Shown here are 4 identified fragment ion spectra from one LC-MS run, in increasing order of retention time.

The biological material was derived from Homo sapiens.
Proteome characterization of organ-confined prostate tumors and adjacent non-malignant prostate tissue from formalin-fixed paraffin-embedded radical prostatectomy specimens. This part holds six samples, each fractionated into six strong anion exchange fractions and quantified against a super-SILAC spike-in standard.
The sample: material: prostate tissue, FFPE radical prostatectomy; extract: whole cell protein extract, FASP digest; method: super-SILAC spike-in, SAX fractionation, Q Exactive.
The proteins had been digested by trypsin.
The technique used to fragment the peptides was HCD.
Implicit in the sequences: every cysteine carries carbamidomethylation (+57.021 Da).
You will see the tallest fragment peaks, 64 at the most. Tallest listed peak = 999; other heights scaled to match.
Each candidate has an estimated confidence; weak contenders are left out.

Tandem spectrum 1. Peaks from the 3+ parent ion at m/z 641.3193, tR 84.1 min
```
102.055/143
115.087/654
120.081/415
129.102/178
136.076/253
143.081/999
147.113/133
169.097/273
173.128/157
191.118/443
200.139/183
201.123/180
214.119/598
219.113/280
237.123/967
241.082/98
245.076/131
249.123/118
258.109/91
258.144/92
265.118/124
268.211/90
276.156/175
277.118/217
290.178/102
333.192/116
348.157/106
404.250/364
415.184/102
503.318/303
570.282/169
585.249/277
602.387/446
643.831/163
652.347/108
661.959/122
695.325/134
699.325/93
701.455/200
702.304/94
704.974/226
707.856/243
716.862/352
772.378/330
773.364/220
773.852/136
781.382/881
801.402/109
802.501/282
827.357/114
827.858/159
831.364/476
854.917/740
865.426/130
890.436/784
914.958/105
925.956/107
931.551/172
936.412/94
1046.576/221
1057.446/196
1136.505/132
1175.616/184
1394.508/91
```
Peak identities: immonium E 102.055, a2 115.087, immonium F 120.081, y1-H2O 129.102, b2 143.081, y1 147.113, TV-CO internal 173.128, AF-CO internal 191.118, TV internal 201.123, b3 214.119, AF internal 219.113, EN[Deamidated] internal 245.076, FE-CO internal 249.123, EQ internal 258.109, y2-H2O 258.144, y2 276.156, FE internal 277.118, AFE internal 348.157, y3 404.250, y4 503.318, y14+++ 570.282, y5 602.387, y11-NH3++ 643.831, y11++ 652.347, y6 701.455, y12-H2O++ 707.856, y12++ 716.862, y13-H2O++ 772.378, y13++ 781.382, y7 802.501, y14++ 854.917, y15++ 890.436, y16++ 925.956, y8 931.551, y9 1046.576, y10 1175.616
Likeliest peptide: AAAFEEQEN[Deamidated]ETVVVKEK
Assignment confidence: very strong, 99%
Calculated monoisotopic mass: 1920.9317 Da | Matched intensity: 68% | Cleavages seen: 16 of 16 | Protein match: Talin-1 (TLN1, Q9Y490)

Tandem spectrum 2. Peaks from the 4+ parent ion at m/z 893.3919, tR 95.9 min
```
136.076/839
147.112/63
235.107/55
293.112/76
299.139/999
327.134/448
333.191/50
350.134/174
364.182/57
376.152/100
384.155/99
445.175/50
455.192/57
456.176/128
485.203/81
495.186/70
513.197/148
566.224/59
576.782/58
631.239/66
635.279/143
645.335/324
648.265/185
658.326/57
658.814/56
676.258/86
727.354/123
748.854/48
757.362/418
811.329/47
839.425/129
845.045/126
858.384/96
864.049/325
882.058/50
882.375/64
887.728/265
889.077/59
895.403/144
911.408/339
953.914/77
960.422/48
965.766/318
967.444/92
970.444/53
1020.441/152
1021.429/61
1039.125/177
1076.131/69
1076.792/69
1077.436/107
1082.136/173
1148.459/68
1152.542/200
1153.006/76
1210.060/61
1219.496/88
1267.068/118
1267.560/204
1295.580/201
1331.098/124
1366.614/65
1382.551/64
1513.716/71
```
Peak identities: immonium Y 136.076, y1 147.112, YA internal 235.107, YE internal 293.112, a2 299.139, b2 327.134, y2 333.191, YEG internal 350.134, GYY internal 384.155, GYYA internal 455.192, b3 456.176, a4 485.203, b4-H2O 495.186, b4 513.197, y10++ 576.782, y5 645.335, a5 648.265, b5 676.258, y13-NH3++ 748.854, y13++ 757.362, y7 839.425, y23+++ 845.045, y15++ 858.384, y24+++ 864.049, y25+++ 887.728, y26+++ 911.408, y27+++ 965.766, y29+++ 1039.125, y30+++ 1082.136, y10 1152.542, y23++ 1267.068, y23++ M+1 1267.560, y24++ 1295.580, y25++ 1331.098, y26++ 1366.614, y13 1513.716
Likeliest peptide: YYEGYYAAGPGYGGRN[Deamidated]DSDPTYGQQGHPNTWK
Assignment confidence: strong, 90%
Calculated monoisotopic mass: 3569.5185 Da | Matched intensity: 77% | Cleavages seen: 15 of 31 | Protein match: Lipoma-preferred partner (LPP, Q93052)

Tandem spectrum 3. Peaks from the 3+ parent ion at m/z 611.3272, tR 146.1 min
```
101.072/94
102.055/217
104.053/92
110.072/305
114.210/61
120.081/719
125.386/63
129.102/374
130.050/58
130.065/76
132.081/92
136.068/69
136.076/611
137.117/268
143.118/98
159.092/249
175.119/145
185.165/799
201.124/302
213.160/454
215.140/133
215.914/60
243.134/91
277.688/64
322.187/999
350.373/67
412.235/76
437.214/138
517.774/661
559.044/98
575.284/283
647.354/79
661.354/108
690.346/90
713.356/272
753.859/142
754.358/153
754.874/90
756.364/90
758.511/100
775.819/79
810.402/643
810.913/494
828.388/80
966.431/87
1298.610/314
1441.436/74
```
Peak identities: immonium E 102.055, immonium F 120.081, y1 175.119, a2 185.165, b2 213.160, LE-CO internal 215.140, LE internal 243.134, y2 322.187, y3 437.214, y9++ 517.774, y10++ 575.284, y13++ 753.859, y13++ M+1 754.358, y14++ 810.402
Likeliest peptide: VILEIDN[Deamidated]ARLAADDFR
Assignment confidence: strong, 90%
Calculated monoisotopic mass: 1830.9476 Da | Matched intensity: 52% | Cleavages seen: 7 of 15

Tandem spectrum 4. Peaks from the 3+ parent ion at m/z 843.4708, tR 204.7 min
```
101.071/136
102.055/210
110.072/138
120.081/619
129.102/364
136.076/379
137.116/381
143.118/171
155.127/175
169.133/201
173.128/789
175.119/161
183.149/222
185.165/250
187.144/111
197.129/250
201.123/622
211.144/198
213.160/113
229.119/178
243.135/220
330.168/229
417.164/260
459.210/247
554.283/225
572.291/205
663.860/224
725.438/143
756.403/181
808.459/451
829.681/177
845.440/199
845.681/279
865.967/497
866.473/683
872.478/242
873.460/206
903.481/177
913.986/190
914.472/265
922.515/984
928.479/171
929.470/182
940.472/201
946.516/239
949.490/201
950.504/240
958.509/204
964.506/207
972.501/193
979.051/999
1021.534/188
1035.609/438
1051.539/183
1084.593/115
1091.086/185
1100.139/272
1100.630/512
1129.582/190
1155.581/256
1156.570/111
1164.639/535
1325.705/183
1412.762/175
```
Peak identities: immonium Q 101.071, immonium E 102.055, immonium F 120.081, a2 173.128, y1 175.119, LP-CO internal 183.149, b2 201.123, LP internal 211.144, LD internal 229.119, LE internal 243.135, b3 330.168, b4 459.210, b5-H2O 554.283, b5 572.291, y13++ 808.459, y14++ 865.967, y14++ M+1 866.473, y15-NH3++ 913.986, y15++ 922.515, y16++ 979.051, y17++ 1035.609, y18++ 1100.139, y19++ 1164.639
Likeliest peptide: SLEELLLDANQLRELPKPFFR
Assignment confidence: strong, 90%
Calculated monoisotopic mass: 2527.3799 Da | Matched intensity: 51% | Cleavages seen: 8 of 20 | Protein match: Protein scribble homolog (SCRIB, Q14160)